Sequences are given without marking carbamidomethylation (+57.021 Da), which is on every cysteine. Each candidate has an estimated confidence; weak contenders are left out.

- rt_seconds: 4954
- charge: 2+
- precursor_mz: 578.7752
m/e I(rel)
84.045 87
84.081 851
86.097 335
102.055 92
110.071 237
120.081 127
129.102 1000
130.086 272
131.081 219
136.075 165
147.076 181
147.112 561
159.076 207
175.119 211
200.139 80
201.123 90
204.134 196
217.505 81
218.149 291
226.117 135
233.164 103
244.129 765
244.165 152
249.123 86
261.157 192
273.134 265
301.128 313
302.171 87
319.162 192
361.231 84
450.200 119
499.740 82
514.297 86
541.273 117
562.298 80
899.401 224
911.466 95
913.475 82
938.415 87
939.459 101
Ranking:
1) SAVGWDHQEK, fairly high
Mass error: +4.3 ppm
Intensity explained: 47%
Protein's organism: Danio rerio
Neutral mass: 1155.536 Da
Annotated peaks:
129.102 y1-H2O
84.081 Imm-K-NH3
147.112 y1
130.086 y1-NH3
110.071 Imm-H
899.401 y7
131.081 a2
159.076 b2
450.200 y7++
541.273 y4
102.055 Imm-E
84.045 Imm-E-H2O
499.740 y8++

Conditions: The sample was sourced from Danio rerio. Proteomics of whole brain homogenates from zebrafish larvae carrying the gabra1 sa43718 nonsense allele compared with wildtype siblings. Pools of nine brains per genotype with two biological replicates were analysed to find proteins with abnormal expression after loss of gabra1 function. The sample: material: whole brain homogenate. Protease for the digest: trypsin. For these measurements the instrument was Q Exactive.